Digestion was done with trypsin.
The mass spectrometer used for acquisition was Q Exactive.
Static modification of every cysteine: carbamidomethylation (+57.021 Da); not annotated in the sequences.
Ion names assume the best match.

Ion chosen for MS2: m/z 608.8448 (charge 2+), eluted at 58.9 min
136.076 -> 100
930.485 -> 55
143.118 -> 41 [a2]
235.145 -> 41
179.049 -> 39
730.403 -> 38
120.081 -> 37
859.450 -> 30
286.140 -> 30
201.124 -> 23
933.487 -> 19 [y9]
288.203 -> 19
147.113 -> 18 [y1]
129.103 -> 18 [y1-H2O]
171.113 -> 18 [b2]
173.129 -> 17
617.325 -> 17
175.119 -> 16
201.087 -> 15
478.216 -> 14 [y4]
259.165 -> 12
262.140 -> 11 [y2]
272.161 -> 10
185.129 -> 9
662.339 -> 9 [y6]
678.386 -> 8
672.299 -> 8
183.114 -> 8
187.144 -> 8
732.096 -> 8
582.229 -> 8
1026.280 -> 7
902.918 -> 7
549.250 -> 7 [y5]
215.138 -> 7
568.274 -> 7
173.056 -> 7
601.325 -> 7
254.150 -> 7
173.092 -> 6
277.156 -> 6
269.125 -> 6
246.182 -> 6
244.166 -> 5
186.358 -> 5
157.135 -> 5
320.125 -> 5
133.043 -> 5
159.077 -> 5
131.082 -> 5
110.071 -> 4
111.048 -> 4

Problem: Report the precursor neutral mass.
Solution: Applying (m/z − 1.00728) × 2 yields 1215.675 Da.

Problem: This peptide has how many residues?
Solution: 12 residues in total.

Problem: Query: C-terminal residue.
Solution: Lysine, symbol K.

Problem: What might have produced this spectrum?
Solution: {"GIISALLASEDK": "very strong"}
Apparently also in the isolation window: DGLAELAEEIR, charge 2, m/z 608.32; its peaks: 173.056 [b2], 175.119 [y1], 286.140 [b3], 288.203 [y2], 617.325 [y5], 859.450 [y7], 930.485 [y8]